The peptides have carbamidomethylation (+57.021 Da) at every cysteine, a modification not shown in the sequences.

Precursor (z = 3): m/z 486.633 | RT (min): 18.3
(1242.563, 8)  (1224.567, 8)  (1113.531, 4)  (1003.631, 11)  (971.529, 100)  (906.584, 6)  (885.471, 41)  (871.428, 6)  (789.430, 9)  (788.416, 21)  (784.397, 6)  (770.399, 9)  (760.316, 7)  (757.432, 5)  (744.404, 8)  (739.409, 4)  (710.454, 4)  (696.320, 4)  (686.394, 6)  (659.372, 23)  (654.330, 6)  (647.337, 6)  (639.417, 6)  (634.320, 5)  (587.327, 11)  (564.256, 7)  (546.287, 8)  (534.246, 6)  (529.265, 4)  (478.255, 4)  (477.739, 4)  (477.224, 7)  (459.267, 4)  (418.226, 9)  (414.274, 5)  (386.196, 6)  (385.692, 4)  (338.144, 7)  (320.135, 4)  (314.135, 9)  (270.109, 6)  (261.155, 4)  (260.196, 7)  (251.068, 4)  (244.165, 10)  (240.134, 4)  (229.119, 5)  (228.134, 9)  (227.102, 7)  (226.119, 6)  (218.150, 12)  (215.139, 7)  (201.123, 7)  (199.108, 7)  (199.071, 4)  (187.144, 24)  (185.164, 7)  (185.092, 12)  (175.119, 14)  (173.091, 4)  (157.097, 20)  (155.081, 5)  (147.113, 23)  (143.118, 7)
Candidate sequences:
1. QKTPPPVAPKPAVK, 90%
Intensity explained: 11%
Cleavages seen: 6 of 13
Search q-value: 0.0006
Protein match: Synaptopodin-2 (SYNPO2, Q9UMS6)
Residues: 753-766
Peak annotations:
m/z 147.113: y1
m/z 228.134: b4++
m/z 240.134: b2-NH3
m/z 414.274: y4
m/z 639.417: y6
m/z 710.454: y7
m/z 906.584: y9
m/z 1003.631: y10
Probable co-eluting peptide: SPELQAEAK, charge 2, m/z 486.75; its peaks: b2 185.092, y2 218.150, b3 314.135, y5 546.287, y6 659.372, y7 788.416, y8 885.471

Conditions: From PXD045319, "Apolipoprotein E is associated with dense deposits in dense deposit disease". The sample originates from Homo sapiens. The proteins underwent trypsin digestion.